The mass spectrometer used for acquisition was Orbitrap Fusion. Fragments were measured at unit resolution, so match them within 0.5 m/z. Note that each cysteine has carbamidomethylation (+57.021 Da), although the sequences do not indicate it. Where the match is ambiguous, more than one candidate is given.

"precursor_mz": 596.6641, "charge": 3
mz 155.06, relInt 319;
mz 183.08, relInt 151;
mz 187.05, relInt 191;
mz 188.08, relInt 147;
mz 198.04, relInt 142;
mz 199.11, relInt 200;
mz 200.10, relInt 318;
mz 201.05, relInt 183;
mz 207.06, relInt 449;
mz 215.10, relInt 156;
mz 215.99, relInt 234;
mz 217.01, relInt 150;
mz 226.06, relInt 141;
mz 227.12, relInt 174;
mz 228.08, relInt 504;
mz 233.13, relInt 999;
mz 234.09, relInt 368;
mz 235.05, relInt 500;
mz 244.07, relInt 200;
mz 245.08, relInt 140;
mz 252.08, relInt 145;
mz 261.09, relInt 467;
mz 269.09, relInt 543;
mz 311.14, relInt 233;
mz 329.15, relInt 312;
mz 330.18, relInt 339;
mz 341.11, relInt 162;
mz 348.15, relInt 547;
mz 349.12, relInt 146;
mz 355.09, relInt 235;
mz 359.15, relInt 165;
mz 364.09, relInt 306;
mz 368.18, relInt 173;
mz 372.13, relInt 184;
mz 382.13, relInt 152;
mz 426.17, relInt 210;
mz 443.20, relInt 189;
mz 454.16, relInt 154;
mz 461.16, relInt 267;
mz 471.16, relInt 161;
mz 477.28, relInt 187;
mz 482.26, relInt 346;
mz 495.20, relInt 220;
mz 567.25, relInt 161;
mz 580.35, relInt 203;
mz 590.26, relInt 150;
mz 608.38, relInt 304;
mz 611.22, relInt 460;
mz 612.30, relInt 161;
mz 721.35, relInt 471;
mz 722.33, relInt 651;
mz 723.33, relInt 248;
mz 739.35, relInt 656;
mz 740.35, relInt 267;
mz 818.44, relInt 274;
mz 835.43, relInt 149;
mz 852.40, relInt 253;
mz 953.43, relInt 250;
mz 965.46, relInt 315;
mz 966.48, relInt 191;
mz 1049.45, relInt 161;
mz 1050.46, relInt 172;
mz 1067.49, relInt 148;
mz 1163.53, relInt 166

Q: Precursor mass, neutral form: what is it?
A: Taking the proton mass 1.00728 off the m/z and then multiplying by 3 gives 1786.970 Da.

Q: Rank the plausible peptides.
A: {"IFSFLLNTLQENVNK(+8)": "near certain, 99%"}

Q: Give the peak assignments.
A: 155.06 (y1), 269.09 (y2), 368.18 (y3), 482.26 (y4), 611.22 (y5), 739.35 (y6), 852.40 (y7), 953.43 (y8), 1067.49 (y9), 261.09 (b2), 348.15 (b3), 495.20 (b4), 608.38 (b5), 721.35 (b6), 835.43 (b7), 252.08 (y2-NH3), 722.33 (y6-NH3), 1050.46 (y9-NH3), 1163.53 (y10-NH3), 590.26 (b5-H2O), 233.13 (a2), 477.28 (y8++ or b4-H2O), 580.35 (b10-H2O++ or a5), 1049.45 (b9 or y9-H2O), 612.30 (y5 isotope), 723.33 (y6-NH3 isotope), 740.35 (y6 isotope)

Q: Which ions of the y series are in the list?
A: y1, y2, y3, y4, y5, y6, y7, y8 and y9.